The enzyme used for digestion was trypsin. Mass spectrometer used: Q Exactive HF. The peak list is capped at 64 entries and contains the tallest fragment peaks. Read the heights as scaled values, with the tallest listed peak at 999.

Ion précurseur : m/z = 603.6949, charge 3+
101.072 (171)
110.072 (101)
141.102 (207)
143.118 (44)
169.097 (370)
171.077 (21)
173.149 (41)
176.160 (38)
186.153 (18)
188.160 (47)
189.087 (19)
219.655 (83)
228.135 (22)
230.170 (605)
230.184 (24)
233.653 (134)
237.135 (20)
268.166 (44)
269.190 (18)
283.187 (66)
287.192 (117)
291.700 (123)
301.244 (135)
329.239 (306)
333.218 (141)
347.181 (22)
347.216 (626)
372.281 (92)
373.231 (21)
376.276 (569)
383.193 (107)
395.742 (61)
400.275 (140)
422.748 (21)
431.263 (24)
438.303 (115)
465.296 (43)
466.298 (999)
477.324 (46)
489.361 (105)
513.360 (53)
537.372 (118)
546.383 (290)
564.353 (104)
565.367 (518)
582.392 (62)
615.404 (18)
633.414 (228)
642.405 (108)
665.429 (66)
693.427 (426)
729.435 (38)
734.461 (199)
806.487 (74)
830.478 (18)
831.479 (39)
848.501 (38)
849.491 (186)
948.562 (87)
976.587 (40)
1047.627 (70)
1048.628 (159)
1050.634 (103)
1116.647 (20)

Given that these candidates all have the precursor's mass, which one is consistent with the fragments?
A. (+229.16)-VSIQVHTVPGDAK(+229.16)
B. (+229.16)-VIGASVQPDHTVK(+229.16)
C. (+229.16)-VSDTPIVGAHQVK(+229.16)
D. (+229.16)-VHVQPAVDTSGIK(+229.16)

(+229.16)-VHVQPAVDTSGIK(+229.16), choice D.

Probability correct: 99%
Ions assigned:
ion	m/z
imm(Q)	101.07
imm(H)	110.07
int. PA-CO	141.10
int. PA	169.10
int. TS-H2O	171.08
int. TS	189.09
int. VQ	228.14
cleaved tag	230.17
b2(2+)	233.65
int. HV	237.14
int. PAV	268.17
b3(2+)	283.19
a1	301.24
b1	329.24
b4(2+)	347.22
y1	376.28
int. PAVD	383.19
b5(2+)	395.74
b6-NH3(2+)	422.75
b6(2+)	431.26
a2	438.30
b2	466.30
y2	489.36
a3	537.37
y3	546.38
b3	565.37
y4-H2O	615.40
y4	633.41
a4	665.43
b4	693.43
y5	734.46
y6-H2O	831.48
y6	849.49
y7	948.56
y9	1116.65